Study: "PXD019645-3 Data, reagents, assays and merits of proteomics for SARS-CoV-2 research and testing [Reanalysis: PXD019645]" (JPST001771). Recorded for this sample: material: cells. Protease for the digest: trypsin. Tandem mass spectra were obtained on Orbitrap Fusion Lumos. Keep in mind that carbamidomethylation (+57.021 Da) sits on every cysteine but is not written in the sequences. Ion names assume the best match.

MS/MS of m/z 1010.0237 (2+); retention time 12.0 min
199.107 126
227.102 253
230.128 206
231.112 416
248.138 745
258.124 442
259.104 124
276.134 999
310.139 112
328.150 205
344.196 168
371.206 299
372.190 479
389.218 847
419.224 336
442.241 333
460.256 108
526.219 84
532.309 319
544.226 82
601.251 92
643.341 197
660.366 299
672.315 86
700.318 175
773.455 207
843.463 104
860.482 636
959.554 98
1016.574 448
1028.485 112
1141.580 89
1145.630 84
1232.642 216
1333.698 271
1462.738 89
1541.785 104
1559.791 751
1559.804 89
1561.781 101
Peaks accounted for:
mz,ion
419.22,y4
532.31,y5
660.37,y6
773.46,y7
860.48,y8
959.55,y9
1016.57,y10
1232.64,y12
1333.70,y13
1462.74,y14
1559.79,y15
276.13,b2
389.22,b3
460.26,b4
344.20,y3-H2O
643.34,y6-NH3
843.46,y8-NH3
1541.79,y15-H2O
258.12,b2-H2O
371.21,b3-H2O
372.19,b3-NH3
442.24,b4-H2O
248.14,a2
199.11,int. PE-CO
227.10,int. PE
310.14,int. PET-H2O
328.15,int. PET
544.23,int. PETSE
Peptide matches: {"QFIAPETSEGVSLQLGNTK": "99%"}
Mods: none; Monoisotopic mass: 2018.0320 Da; Mass error: +0.4 ppm; Share of listed intensity explained: 85%; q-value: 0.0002; Measured neutral mass: 2018.033 Da